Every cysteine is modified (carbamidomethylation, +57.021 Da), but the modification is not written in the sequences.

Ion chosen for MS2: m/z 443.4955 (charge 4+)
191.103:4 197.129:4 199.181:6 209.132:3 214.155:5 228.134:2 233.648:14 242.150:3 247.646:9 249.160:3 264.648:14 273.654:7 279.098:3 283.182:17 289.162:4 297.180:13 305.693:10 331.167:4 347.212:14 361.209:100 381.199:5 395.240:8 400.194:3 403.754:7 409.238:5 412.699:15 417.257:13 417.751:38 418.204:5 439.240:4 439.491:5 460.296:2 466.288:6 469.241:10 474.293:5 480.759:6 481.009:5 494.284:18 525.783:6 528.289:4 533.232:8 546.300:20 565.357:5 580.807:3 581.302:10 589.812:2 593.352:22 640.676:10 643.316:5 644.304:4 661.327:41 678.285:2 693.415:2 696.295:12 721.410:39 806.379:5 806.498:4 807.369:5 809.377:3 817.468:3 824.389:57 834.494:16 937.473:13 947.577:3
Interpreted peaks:
417.257: y3 +NRK
209.132: y3++
546.300: y4 +E
273.654: y4++
661.327: y5 +D
331.167: y5++
824.389: y6 +Y
412.699: y6++
937.473: y7 +I
469.241: y7++
525.783: y8++ +I
589.812: y9++ +Q
381.199: b3 +HRS
191.103: b3++
494.284: b4 +I
247.646: b4++
593.352: b5 +V
297.180: b5++
721.410: b6 +Q
361.209: b6++
834.494: b7 +I
417.751: b7++
947.577: b8 +I
474.293: b8++
528.289: y4-H2O
264.648: y4-H2O++
643.316: y5-H2O
644.304: y5-NH3
806.379: y6-H2O
807.369: y6-NH3
580.807: y9-H2O++
581.302: y9-NH3++
409.238: b7-NH3++
466.288: a4
565.357: a5
693.415: a6
806.498: a7
439.240: precursor-NH3++++
214.155: int. QI-CO
228.134: int. VQ
242.150: int. QI
279.098: int. YD
400.194: int. ENR
439.491: precursor-NH3++++ 13C
Proposed peptide: HRSIVQIIYDENRK
Confidence: 75%
Other possibilities: HRSLVQIIYDENRK (confidence 25%)
These differ only by I and L, which have the same mass.
Measured neutral mass: 1769.953 Da

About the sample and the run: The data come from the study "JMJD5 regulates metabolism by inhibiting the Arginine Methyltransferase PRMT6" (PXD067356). The study's record names Homo sapiens and Mus musculus. Conditions of this sample: genotype: JMJD5 wild type. Protease for the digest: trypsin. Tandem mass spectra were obtained on Orbitrap Fusion Lumos by means of HCD fragmentation.